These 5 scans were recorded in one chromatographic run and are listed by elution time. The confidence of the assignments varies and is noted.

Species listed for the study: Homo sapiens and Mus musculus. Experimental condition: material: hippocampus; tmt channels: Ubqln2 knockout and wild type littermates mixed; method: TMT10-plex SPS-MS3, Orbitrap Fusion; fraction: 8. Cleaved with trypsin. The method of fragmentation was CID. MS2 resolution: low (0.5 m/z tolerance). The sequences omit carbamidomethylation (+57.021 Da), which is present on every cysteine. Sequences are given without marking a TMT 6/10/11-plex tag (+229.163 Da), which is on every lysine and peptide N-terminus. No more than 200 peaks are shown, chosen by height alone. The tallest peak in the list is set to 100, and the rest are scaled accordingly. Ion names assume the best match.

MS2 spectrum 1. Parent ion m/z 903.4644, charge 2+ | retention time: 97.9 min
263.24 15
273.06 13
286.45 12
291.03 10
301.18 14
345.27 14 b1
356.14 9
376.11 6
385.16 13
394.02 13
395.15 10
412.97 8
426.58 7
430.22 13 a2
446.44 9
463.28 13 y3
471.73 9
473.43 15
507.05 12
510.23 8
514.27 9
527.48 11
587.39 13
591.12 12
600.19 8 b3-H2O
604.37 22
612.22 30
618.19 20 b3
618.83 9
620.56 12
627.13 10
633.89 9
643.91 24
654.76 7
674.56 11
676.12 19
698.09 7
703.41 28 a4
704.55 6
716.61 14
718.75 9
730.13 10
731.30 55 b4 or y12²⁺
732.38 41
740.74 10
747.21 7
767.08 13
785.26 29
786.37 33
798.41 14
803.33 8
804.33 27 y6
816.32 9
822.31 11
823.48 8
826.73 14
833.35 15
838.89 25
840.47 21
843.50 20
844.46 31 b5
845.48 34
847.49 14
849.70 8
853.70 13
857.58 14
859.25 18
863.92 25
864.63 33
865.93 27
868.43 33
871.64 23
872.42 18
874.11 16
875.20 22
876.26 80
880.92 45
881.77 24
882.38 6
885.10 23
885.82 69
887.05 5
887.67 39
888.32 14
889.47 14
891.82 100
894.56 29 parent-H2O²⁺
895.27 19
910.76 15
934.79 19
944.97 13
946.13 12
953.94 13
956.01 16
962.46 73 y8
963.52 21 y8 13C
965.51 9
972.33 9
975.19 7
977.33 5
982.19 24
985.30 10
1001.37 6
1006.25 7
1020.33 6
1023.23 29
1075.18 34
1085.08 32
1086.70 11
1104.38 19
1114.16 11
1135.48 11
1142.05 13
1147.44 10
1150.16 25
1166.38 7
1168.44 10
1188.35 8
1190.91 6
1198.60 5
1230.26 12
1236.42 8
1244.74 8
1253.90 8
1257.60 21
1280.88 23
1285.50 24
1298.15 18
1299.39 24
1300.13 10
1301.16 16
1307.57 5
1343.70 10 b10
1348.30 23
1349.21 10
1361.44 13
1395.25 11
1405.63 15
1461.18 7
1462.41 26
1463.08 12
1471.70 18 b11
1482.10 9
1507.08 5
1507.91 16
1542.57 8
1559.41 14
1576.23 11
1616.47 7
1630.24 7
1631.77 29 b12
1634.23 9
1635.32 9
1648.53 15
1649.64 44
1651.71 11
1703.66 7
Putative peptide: DLCIISAQNVQCR
Probability: 0.99
Alternative assignments: none
Mass error: +0.9 ppm | Taxon: Mus musculus | Measured neutral mass: 1804.914 Da | Residues whose order the peaks leave open: L2-C3, S6-A7, Q8-V10

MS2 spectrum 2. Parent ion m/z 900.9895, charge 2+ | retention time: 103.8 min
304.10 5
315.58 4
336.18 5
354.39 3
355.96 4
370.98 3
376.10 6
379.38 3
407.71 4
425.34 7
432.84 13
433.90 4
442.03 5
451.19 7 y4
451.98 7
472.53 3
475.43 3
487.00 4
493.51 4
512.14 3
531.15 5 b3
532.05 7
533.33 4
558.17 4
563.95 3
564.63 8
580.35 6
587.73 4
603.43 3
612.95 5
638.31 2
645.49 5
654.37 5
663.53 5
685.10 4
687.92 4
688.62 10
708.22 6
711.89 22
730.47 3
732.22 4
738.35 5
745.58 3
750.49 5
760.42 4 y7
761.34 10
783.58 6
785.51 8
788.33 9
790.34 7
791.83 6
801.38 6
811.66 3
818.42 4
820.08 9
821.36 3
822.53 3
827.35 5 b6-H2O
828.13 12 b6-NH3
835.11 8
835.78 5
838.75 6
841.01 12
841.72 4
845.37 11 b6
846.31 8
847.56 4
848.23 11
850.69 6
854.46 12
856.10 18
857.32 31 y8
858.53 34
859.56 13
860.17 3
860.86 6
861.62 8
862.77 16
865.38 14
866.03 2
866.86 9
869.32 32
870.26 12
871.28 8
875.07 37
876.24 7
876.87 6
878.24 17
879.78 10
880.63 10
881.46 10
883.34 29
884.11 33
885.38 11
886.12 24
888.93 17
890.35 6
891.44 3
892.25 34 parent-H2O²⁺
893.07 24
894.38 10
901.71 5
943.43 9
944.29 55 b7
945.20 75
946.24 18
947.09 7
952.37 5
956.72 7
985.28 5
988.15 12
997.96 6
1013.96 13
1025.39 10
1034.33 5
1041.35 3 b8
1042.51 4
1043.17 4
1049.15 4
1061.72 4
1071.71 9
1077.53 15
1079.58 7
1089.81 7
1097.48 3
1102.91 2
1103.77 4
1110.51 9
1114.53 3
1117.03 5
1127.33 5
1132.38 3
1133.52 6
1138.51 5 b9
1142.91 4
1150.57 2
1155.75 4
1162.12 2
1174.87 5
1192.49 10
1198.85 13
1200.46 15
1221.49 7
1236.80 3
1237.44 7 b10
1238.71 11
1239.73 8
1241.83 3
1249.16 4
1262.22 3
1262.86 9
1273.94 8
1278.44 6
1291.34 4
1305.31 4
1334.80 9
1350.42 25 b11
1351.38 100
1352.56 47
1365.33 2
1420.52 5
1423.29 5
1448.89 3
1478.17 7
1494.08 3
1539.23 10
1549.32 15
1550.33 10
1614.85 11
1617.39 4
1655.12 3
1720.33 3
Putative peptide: ATEAENVPPVIPTPH
Probability: 0.30
Alternative assignments: none
Measured neutral mass: 1799.964 Da

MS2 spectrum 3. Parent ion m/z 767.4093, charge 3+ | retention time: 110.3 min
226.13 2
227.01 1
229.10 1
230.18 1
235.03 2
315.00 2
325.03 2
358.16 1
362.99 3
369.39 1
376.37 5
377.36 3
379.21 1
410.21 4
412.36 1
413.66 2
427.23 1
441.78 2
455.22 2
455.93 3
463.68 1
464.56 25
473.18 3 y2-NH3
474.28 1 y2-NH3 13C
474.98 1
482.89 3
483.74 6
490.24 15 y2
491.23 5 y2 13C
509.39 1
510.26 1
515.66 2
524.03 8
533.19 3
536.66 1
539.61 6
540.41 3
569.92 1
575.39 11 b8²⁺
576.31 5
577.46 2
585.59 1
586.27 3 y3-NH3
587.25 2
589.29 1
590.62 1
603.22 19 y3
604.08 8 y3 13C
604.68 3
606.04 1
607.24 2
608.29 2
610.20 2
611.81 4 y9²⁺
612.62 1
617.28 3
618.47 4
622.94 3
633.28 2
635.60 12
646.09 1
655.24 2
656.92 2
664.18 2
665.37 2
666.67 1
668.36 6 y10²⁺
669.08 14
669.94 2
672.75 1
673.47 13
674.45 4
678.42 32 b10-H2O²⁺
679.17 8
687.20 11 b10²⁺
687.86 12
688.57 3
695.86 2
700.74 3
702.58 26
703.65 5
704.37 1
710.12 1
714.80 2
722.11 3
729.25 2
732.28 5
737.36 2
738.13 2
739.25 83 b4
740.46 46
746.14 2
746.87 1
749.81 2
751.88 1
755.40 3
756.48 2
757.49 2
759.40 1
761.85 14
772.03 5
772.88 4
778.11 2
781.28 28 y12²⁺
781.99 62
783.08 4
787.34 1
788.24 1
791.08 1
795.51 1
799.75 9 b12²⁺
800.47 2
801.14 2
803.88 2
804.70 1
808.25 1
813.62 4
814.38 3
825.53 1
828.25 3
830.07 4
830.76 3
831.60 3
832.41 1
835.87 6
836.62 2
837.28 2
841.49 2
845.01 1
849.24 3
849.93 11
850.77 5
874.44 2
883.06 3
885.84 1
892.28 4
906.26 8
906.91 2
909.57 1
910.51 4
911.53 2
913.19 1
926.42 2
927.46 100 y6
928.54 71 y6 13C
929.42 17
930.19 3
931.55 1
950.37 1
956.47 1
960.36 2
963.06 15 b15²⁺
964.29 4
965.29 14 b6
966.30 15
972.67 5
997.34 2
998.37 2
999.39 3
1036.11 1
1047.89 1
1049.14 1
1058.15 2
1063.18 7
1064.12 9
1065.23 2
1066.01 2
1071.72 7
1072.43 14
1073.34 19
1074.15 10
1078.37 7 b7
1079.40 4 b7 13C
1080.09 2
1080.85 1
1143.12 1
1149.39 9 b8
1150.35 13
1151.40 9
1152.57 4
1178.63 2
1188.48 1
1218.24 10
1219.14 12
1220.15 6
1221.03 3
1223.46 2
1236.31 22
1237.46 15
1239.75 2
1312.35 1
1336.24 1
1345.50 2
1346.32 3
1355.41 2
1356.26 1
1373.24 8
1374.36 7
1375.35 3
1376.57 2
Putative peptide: FCSDPELASHPQVLNK
Probability: 0.99
Alternative assignments: none
Mass error: +1.1 ppm | Taxon: Mus musculus | Measured neutral mass: 2299.206 Da | Residues whose order the peaks leave open: F1-D4, P5-E6, S9-H10, P11-Q12

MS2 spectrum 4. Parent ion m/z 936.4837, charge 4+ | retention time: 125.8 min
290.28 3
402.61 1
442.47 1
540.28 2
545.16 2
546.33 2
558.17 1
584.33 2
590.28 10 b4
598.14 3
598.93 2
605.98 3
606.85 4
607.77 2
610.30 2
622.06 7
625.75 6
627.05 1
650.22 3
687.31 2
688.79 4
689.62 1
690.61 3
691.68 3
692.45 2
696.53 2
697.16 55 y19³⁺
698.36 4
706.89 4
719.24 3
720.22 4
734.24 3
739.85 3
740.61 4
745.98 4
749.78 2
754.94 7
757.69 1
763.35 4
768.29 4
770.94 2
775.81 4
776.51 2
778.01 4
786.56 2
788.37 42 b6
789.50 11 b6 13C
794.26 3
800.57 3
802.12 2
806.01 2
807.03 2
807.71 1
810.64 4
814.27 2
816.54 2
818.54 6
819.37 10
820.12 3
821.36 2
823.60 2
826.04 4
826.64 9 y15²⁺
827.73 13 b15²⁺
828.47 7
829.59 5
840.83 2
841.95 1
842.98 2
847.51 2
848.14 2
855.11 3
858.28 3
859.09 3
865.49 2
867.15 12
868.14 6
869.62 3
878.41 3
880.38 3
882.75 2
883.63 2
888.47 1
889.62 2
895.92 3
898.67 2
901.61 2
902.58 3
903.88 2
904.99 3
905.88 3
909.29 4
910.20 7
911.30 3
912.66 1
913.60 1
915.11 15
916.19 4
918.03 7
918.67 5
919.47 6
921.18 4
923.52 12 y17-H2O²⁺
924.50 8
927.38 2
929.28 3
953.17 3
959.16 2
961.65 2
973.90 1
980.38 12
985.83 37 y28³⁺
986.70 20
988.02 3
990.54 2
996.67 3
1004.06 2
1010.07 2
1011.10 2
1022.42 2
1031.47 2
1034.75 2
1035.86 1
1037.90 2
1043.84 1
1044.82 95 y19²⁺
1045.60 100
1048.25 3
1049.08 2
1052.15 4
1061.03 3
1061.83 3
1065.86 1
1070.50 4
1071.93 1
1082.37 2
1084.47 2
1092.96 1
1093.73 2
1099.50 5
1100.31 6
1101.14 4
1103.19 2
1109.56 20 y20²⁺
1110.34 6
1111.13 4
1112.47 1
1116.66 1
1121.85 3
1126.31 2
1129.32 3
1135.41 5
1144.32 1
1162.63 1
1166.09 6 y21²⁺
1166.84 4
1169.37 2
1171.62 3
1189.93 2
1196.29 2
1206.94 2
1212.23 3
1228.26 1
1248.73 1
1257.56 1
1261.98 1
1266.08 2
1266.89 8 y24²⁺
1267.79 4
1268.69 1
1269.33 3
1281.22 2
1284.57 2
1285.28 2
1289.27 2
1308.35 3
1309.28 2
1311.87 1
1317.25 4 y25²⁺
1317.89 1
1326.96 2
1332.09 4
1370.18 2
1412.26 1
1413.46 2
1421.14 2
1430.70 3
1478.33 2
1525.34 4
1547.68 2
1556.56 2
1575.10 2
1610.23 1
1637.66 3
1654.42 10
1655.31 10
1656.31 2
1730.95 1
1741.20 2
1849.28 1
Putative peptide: TASTPTPPQTGGSLEPQPN(+0.98)GESPQVAVIIRPDDR
Probability: 0.35
Alternative assignments: TASTPTPPQTGGSLEPQPNGESPQ(+0.98)VAVIIRPDDR (0.15)
Measured neutral mass: 3741.906 Da

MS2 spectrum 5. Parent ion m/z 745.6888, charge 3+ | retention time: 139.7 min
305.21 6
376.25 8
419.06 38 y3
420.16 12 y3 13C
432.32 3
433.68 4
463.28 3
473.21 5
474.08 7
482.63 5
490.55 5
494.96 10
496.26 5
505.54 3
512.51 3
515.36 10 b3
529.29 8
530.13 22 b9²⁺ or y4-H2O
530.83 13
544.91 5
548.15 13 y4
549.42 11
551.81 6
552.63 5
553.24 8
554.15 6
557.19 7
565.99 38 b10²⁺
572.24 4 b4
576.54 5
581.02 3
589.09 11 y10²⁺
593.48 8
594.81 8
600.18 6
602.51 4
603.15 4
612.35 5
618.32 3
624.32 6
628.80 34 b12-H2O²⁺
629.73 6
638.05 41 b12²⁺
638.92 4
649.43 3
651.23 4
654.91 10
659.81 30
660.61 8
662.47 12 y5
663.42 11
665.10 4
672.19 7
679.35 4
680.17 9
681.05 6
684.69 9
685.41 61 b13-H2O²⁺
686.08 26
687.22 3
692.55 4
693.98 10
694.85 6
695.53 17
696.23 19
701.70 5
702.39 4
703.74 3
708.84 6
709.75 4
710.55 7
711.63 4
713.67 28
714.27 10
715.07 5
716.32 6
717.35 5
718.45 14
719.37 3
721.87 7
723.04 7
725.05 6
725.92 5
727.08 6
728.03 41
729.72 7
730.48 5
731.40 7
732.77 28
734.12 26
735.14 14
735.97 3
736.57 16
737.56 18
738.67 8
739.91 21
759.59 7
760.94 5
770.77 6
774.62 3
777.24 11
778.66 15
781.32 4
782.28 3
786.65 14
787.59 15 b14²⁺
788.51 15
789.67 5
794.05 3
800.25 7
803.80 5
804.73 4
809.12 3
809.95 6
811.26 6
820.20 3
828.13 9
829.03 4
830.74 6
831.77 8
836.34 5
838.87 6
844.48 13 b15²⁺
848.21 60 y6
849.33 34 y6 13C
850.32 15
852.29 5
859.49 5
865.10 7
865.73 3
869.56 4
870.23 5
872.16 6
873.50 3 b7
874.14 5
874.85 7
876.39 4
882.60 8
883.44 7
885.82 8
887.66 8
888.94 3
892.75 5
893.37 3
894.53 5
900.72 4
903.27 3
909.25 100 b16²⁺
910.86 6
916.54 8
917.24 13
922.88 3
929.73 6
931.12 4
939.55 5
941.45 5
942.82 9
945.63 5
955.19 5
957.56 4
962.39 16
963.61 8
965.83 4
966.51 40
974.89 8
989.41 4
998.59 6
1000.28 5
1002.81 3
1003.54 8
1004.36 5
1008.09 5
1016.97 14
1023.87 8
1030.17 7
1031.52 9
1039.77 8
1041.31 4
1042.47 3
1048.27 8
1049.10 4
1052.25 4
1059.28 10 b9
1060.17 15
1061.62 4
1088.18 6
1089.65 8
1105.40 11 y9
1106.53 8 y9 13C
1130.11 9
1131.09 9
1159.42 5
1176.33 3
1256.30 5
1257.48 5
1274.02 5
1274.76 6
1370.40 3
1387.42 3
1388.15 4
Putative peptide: N(+0.98)GLGGEDDAAGSLWNEPFR
Probability: 0.95
Alternative assignments: none
Mass error: +0.1 ppm | Taxon: Mus musculus | Measured neutral mass: 2234.045 Da | Residues whose order the peaks leave open: N1-L3, G5-D7, D8-A9, G11-S12, P17-R19